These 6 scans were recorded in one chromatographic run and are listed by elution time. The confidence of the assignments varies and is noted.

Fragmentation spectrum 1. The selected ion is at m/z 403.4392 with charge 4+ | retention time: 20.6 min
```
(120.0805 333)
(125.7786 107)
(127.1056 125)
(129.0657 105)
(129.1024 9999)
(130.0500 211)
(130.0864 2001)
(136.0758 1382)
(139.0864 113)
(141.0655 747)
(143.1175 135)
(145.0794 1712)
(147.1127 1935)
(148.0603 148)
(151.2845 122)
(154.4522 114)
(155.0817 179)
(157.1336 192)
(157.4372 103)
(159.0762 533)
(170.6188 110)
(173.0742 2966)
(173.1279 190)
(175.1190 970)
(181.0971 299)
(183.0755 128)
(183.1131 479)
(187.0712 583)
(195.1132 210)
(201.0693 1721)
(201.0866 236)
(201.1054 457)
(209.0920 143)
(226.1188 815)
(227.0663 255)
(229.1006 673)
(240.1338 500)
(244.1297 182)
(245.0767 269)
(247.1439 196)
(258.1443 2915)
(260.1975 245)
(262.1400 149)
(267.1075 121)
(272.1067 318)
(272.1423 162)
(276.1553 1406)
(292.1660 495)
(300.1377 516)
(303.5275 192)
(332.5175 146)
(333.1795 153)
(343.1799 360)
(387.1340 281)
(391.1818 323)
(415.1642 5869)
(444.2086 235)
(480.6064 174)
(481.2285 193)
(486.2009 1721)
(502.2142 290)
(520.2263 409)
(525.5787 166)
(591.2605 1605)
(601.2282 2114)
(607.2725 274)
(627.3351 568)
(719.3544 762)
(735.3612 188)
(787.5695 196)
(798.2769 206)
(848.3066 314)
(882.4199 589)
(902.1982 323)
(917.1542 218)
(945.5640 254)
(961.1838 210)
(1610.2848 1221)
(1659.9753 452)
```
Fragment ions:
y1-H2O	129.1024
b4	415.1642
y2-H2O	258.1443
b6	601.2282
y1-NH3	130.0864
y1	147.1127
b5	486.2009
y5	591.2605
y2	276.1553
Imm-Y	136.0758
y6	719.3544
b2-H2O	229.1006
y7	882.4199
int AD	187.0712
int AD-CO	159.0762
b3-H2O	300.1377
int KY	292.1660
b2-CH4SO	183.1131
y4	520.2263
y3	391.1818
y4-H2O	502.2142
int ED	245.0767
int ED-H2O	227.0663
int AE	201.0866
int KAED	444.2086
int DK	244.1297
int AE-H2O	183.0755
Proposed peptide: M[Oxidation]VAD[Dehydrated]ADKYKAEDEK - 35%; alternatively M[Oxidation]VADAD[Dehydrated]KYKAEDEK - 10%; alternatively another sequence or form - 55%
Localization is not certain.

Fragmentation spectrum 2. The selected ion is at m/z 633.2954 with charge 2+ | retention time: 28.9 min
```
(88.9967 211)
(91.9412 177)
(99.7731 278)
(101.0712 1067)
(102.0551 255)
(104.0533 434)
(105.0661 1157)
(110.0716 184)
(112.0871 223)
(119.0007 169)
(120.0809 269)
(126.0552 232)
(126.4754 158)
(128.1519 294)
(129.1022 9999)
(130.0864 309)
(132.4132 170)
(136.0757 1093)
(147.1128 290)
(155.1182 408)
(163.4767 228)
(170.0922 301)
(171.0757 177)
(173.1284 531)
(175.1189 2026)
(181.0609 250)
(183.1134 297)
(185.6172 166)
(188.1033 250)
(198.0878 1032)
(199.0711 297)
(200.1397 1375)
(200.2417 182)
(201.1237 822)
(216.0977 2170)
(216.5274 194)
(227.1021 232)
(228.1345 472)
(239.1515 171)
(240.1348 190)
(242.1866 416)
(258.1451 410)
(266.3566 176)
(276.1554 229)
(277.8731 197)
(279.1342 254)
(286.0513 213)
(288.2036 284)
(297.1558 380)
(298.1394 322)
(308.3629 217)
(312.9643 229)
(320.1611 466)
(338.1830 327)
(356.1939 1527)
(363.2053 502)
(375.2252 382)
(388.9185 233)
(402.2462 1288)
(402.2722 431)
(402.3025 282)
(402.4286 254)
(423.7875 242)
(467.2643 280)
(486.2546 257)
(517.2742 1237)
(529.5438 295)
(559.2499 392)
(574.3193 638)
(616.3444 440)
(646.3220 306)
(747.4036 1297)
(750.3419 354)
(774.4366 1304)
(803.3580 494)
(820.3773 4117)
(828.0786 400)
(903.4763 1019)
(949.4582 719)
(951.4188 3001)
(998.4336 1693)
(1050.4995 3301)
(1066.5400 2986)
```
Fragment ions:
y7	820.3773
y9	1050.4995
y8	951.4188
b2	216.0977
y1	175.1189
y3	402.2462
y4	517.2742
a1	101.0712
b2-H2O	198.0878
y7-NH3	803.3580
Imm-M	104.0533
b3-H2O	297.1558
b3-NH3	298.1394
y5	646.3220
b2-NH3	199.0711
y2	288.2036
Imm-E	102.0551
a2	188.1033
Imm-R-NH3	112.0871
Proposed peptide: QSVMSSEN[Deamidated]NLR - 98%
Theoretical neutral mass: 1264.5718 Da | Backbone bonds with an ion: 8 of 10

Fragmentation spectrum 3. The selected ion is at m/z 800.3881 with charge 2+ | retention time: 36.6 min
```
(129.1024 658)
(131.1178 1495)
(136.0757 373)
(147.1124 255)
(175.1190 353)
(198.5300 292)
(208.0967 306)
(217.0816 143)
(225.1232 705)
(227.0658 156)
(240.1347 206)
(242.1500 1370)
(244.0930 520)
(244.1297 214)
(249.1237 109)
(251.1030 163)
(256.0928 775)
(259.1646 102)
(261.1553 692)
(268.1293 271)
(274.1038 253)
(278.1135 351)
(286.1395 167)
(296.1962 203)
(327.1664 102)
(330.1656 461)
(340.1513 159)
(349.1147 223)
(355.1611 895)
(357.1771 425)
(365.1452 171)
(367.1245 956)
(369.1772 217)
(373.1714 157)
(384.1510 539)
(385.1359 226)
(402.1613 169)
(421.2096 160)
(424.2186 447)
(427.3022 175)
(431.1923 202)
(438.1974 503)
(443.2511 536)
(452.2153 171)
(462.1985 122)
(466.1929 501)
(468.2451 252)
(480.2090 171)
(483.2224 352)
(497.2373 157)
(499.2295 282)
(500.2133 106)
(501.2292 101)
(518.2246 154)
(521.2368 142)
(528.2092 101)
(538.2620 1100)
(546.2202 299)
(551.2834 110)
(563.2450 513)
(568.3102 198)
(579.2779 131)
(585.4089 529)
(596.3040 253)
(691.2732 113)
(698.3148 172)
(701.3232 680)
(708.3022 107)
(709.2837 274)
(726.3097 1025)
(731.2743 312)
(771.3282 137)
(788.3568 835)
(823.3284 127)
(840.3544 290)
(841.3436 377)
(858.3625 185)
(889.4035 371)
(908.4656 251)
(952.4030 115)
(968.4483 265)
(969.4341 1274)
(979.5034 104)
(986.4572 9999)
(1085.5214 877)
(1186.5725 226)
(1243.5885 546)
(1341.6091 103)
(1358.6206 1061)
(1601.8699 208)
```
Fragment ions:
y8	986.4572
b2	242.1500
y8-NH3	969.4341
y4	538.2620
y12	1358.6206
int PTSYNY	726.3097
y9	1085.5214
y6	788.3568
int N[Deamidated]GT-H2O	256.0928
b2-NH3	225.1232
y2	261.1553
y5	701.3232
y1-H2O	129.1024
y11	1243.5885
int QN[Deamidated]	244.0930
int PTSYN	563.2450
int TSYN	466.1929
y3	424.2186
b3	357.1771
Imm-Y	136.0757
y7	889.4035
int YN	278.1135
int PTS-H2O	268.1293
y8-H2O	968.4483
y1	147.1124
int N[Deamidated]GT	274.1038
b6-H2O	596.3040
y10	1186.5725
y2-NH3	244.1297
int SYN	365.1452
int QN[Deamidated]GT	402.1613
int PTS	286.1395
int SY	251.1030
b3-NH3	340.1513
int N[Deamidated]GTV	373.1714
b5-H2O	497.2373
y4-NH3	521.2368
y6-NH3	771.3282
int SYNY	528.2092
Proposed peptide: LQN[Deamidated]GTVPTSYNYNK - 99%
Theoretical neutral mass: 1598.7577 Da | Backbone bonds with an ion: 12 of 13

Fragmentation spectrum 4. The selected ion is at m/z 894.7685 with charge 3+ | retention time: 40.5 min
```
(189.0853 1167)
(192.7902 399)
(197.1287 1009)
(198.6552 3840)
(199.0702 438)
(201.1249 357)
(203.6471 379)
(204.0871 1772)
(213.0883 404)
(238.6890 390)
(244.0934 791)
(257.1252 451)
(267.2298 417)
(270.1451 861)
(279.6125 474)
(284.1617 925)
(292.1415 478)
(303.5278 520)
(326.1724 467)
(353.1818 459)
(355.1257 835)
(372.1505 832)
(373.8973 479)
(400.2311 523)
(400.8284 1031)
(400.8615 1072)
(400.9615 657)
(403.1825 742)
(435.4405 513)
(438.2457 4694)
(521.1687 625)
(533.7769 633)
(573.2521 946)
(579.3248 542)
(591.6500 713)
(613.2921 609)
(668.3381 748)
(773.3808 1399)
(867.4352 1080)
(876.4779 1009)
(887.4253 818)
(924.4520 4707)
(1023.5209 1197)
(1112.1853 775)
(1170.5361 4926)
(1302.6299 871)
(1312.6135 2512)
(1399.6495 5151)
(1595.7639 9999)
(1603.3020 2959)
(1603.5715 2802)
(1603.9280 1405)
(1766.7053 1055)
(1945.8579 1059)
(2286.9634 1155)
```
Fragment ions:
y15	1595.7639
y13	1399.6495
y8	924.4520
y3	438.2457
y12	1312.6135
y9	1023.5209
b2	189.0853
y7	867.4352
int VP	197.1287
int PVSSSD	573.2521
int PVS	284.1617
b3-H2O	270.1451
int DQQ	372.1505
int DQ	244.0934
y5	668.3381
b4	403.1825
y11(2+)	613.2921
int PH[Carbamidomethyl]	292.1415
int QQ	257.1252
int TV	201.1249
Proposed peptide: STVDQQIDTVPVSSSDVGAQTEPH[Carbamidomethyl]K - 70%; alternatively another sequence or form - 30%

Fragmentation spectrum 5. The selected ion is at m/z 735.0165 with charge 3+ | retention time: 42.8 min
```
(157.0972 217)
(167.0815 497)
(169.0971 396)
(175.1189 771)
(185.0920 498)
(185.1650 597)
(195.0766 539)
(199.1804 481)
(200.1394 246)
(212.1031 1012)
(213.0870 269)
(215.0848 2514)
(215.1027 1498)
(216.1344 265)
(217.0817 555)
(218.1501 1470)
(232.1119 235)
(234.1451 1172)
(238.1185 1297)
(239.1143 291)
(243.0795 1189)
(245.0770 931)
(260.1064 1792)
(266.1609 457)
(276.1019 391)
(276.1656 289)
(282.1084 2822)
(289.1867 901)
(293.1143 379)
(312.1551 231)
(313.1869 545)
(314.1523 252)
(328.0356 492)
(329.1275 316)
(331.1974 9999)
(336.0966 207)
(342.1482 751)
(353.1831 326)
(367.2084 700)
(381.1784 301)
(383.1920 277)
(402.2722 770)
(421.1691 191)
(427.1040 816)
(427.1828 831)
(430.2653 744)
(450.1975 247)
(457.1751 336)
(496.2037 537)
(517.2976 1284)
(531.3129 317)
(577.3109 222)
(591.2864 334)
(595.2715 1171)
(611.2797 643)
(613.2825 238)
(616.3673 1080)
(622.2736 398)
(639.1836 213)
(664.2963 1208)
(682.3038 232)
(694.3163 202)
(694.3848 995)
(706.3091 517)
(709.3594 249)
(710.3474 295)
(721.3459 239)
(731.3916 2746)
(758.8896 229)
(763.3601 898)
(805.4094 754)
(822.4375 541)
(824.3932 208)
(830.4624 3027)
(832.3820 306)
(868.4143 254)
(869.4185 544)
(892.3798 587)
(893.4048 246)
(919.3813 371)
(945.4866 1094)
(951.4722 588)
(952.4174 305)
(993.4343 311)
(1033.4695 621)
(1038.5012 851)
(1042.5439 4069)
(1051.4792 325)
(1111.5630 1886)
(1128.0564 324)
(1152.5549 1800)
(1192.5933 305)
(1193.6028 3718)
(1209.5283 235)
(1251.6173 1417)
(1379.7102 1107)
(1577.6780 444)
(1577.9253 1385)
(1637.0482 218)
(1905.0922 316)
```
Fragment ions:
a2	215.0848
y10	1152.5549
y2	218.1501
y11	1251.6173
b2	243.0795
y12	1379.7102
y6	694.3848
y3	289.1867
y9	1038.5012
y4	402.2722
y7-NH3	805.4094
b3	342.1482
int THK	367.2084
b9-H2O	1033.4695
y8	951.4722
b15-H2O(2+)	892.3798
y7	822.4375
y5(2+)	266.1609
b4	457.1751
b9	1051.4792
y5	531.3129
b17(2+)	993.4343
b8	952.4174
a3	314.1523
y2-H2O	200.1394
b12-H2O(2+)	682.3038
y13(2+)	758.8896
int EQY	421.1691
Proposed peptide: C[Pyro-carbamidomethyl]VVDETHKVNSEQYELAAK - 75%; alternatively another sequence or form - 25%

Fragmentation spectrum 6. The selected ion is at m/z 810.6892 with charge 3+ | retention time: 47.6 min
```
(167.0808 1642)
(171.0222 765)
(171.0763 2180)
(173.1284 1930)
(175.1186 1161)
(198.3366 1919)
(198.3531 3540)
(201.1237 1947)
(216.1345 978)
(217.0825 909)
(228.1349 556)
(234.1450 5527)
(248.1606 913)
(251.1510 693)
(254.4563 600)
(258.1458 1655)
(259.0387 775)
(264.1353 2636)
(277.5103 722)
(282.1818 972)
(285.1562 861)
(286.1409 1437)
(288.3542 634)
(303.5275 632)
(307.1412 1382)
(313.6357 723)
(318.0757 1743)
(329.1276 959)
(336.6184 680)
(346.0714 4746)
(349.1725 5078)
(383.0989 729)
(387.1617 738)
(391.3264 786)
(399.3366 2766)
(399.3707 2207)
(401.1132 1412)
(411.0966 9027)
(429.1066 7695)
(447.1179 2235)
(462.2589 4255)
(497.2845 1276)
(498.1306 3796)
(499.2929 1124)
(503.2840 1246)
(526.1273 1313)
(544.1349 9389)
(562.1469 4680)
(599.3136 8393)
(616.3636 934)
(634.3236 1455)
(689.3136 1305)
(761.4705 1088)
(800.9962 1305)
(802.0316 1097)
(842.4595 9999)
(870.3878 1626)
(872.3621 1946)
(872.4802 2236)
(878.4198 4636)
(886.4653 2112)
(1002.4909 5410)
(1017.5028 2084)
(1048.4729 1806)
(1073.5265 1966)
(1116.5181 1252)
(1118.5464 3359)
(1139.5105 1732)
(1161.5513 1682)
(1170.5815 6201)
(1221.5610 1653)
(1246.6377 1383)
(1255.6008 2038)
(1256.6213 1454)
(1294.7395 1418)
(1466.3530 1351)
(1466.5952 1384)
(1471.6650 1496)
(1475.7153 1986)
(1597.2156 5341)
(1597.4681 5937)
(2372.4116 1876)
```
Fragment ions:
b5-H2O	544.1349
y5	599.3136
b4-H2O	429.1066
y2	234.1450
y3	349.1725
b3	346.0714
b5	562.1469
y16(2+)	878.4198
y4	462.2589
y10	1118.5464
b4	447.1179
y8	886.4653
y9	1017.5028
y11	1255.6008
a3	318.0757
y13	1471.6650
int DLG	286.1409
y2-H2O	216.1345
int GVQ	285.1562
b2	259.0387
Proposed peptide: C[Pyro-carbamidomethyl]DSTDLGVQTDHTMSTVHLDSK - 75%; alternatively another sequence or form - 25%

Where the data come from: The sample was sourced from Schistosoma mansoni. Sample details: material: esophageal fragment; time: adult, 45 days after mouse infection. Protein cleavage by trypsin.